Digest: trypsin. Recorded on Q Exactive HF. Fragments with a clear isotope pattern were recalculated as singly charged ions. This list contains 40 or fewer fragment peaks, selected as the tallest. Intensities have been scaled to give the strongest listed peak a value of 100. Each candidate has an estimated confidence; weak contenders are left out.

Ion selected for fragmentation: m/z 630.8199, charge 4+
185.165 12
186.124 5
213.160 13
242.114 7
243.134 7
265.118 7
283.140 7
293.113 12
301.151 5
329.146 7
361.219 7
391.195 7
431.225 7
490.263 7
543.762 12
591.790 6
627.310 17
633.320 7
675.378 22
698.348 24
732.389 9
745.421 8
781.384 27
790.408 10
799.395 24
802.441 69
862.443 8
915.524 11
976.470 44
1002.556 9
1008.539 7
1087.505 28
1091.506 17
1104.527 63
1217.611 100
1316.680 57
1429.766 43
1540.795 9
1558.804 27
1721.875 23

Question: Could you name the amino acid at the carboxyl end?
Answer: R = arginine.

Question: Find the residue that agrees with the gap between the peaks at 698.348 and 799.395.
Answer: Taking the difference yields 101.047, in agreement with threonine (T), residue mass 101.048.

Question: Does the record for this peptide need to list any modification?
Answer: No modification to report.

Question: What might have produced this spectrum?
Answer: DGKPASAATYELVIQDADGKEVSR [near certain, 99%]

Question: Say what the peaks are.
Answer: 361.219 (y3 +VSR); 490.263 (y4 +E); 675.378 (y6 +GK); 790.408 (y7 +D); 431.225 (y8(2+) +A); 976.470 (y9 +D); 1104.527 (y10 +Q); 1217.611 (y11 +I); 1316.680 (y12 +V); 1429.766 (y13 +L); 1558.804 (y14 +E); 1721.875 (y15 +Y); 301.151 (b3 +DGK); 627.310 (b7); 698.348 (b8 +A); 799.395 (b9 +T); 1091.506 (b11 +YE); 1087.505 (y10-NH3); 543.762 (y10-H2O(2+)); 1540.795 (y14-H2O); 283.140 (b3-H2O); 781.384 (b9-H2O); 391.195 (b9-H2O(2+)); 185.165 (internal LV-CO); 186.124 (internal GK); 213.160 (internal LV); 243.134 (internal EL); 265.118 (internal TY); 293.113 (internal YE)

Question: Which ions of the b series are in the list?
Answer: b3, b7, b8, b9 and b11.

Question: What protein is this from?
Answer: Uncharacterized protein (NVIE_028080, A0A060HKP0), residues 366 to 389.

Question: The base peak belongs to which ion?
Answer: The peak at m/z 1217.611 comes from y11, that is, the last 11 residues (IQDADGKEVSR), charge 1+.

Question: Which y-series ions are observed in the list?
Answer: y3, y4, y6, y7, y8, y9, y10, y11, y12, y13, y14 and y15.